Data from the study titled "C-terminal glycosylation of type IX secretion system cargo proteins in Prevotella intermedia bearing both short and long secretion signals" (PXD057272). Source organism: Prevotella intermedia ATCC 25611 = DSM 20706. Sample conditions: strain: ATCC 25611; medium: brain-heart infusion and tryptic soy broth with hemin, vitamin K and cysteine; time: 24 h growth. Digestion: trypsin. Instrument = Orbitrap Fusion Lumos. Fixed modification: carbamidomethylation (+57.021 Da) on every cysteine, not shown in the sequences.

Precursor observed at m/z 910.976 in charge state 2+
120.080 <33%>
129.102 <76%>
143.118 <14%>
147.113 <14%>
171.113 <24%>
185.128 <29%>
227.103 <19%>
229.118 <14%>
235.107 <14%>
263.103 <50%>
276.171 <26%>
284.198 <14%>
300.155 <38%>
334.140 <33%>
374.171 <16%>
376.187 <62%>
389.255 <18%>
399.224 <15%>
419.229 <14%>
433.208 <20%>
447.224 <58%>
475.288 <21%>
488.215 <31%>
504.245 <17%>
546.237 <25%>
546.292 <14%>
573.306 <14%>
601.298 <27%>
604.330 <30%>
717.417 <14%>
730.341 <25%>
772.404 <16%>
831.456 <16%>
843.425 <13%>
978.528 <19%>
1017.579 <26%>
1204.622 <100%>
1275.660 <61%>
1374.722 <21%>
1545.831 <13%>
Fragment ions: 147.113 is y1 +K; 475.288 is y4 +LTN; 604.330 is y5 +E; 717.417 is y6 +I; 831.456 is y7 +N; 978.528 is y8 +F; 1204.622 is y10 +PE; 1275.660 is y11 +A; 1374.722 is y12 +V; 263.103 is b2 +FD; 376.187 is b3 +I; 447.224 is b4 +A; 546.292 is b5 +V; 843.425 is b8 +APE; 129.102 is y1-H2O; 235.107 is a2; 419.229 is a4; 143.118 is internal AV-CO; 171.113 is internal AV; 185.128 is internal IA; 227.103 is internal PE; 229.118 is internal DI; 284.198 is internal IAV; 300.155 is internal DIA; 374.171 is internal PEF; 399.224 is internal DIAV; 488.215 is internal PEFN; 504.245 is internal EFNI; 601.298 is internal PEFNI; 730.341 is internal PEFNIE; 120.080 is imm. F
First choice: FDIAVAPEFNIELTNK [0.99]
Mods: none
Formula: C84H129N19O26
Calculated monoisotopic mass: 1819.9356 Da
Observed mass: 1819.937 Da
Residues whose order the peaks leave open: F1-D2, P7-E8, L13-N15